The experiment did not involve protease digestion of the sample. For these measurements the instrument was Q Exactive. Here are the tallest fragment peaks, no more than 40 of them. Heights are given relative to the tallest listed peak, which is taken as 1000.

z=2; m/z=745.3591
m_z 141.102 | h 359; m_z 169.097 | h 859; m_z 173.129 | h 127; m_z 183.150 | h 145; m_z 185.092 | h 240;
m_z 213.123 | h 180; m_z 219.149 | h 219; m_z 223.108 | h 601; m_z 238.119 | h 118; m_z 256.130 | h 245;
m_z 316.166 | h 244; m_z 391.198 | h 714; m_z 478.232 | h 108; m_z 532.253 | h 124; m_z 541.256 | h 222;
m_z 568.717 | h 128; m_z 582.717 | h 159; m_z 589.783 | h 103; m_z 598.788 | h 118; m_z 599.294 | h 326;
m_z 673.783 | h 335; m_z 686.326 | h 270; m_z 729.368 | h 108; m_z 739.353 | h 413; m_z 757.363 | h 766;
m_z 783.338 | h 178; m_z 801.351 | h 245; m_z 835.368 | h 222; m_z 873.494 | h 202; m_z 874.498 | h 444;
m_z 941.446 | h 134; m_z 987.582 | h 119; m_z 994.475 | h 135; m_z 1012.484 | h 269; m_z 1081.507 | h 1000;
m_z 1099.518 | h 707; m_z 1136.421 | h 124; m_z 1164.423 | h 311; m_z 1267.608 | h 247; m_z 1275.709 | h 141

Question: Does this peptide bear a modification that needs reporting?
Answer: Nope.

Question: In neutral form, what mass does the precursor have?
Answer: Applying (m/z − 1.00728) × 2 yields 1488.704 Da.

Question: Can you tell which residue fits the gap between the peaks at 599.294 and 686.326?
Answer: A gap of 87.032 fits serine (S), residue mass 87.032.

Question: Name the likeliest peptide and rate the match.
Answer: VFGTGHSAPSASPAFG [99%]

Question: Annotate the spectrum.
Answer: 223.108 -> y2; 391.198 -> y4; 478.232 -> y5; 599.294 -> b6; 686.326 -> b7; 757.363 -> b8; 941.446 -> b10; 1012.484 -> b11; 1099.518 -> b12; 598.788 -> b13^2; 1267.608 -> b14; 739.353 -> b8-H2O; 994.475 -> b11-H2O; 1081.507 -> b12-H2O; 541.256 -> b12-H2O^2; 589.783 -> b13-H2O^2; 219.149 -> a2; 729.368 -> a8; 141.102 -> internal AP-CO; 169.097 -> internal AP; 185.092 -> internal PS; 238.119 -> internal SAP-H2O; 256.130 -> internal SAP; 316.166 -> internal PAF

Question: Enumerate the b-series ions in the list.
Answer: b6, b7, b8, b10, b11, b12, b13 and b14.

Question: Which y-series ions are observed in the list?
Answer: y2, y4 and y5.